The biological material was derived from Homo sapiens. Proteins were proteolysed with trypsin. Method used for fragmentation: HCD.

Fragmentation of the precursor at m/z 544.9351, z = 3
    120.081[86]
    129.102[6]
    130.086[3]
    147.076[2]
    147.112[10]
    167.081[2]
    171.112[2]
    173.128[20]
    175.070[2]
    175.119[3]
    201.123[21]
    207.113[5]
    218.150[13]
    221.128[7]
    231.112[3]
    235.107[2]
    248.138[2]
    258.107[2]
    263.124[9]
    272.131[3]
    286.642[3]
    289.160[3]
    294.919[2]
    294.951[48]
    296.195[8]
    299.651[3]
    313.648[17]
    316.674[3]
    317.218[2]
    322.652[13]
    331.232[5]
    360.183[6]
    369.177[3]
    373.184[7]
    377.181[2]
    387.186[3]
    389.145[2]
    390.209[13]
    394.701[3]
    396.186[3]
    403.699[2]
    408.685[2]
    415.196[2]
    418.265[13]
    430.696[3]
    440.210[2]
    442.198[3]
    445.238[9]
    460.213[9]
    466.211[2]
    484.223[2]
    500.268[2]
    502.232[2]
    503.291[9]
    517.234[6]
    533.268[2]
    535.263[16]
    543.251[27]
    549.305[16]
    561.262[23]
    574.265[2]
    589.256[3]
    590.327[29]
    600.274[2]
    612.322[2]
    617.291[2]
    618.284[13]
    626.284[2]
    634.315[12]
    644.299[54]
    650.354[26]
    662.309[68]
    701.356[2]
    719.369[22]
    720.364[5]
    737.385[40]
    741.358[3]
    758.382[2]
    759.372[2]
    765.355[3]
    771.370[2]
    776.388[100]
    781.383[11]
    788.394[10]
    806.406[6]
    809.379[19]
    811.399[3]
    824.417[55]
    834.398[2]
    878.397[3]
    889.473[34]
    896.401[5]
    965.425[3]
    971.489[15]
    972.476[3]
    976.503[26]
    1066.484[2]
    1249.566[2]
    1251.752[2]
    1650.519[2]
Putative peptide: RDSTTTFSSTMSLAK (99%)
Modified residues: none
Explained intensity: 56%
Bonds covered: 11 of 14
Taxon: Homo sapiens
Order taken from the database: R1-T4
Annotation:
* 120.081 = imm F
* 129.102 = y1-18
* 130.086 = y1-17
* 147.076 = int. SS-28
* 147.112 = y1
* 175.070 = int. SS
* 201.123 = y2-17
* 207.113 = int. FS-28
* 218.150 = y2
* 235.107 = int. FS
* 316.674 = y6-18(2+)
* 322.652 = b6-18(2+)
* 331.232 = y3
* 396.186 = b7-18(2+)
* 418.265 = y4
* 442.198 = b4-18
* 460.213 = b4
* 533.268 = a5
* 543.251 = b5-18
* 549.305 = y5
* 561.262 = b5
* 634.315 = a6
* 644.299 = b6-18
* 650.354 = y6
* 662.309 = b6
* 719.369 = y7-18
* 720.364 = y7-17
* 737.385 = y7
* 781.383 = a7
* 806.406 = y8-18
* 809.379 = b7
* 824.417 = y8
* 878.397 = b8-18
* 896.401 = b8
* 965.425 = b9-18
* 971.489 = y9
* 1066.484 = b10-18
Likely also present: LSIGESITNR, charge 2, m/z 545.30; its peaks: y1 175.119, y2 289.160, y3 390.209, b5 500.268, y4 503.291, y5 590.327, y7 776.388, y8 889.473, y9 976.503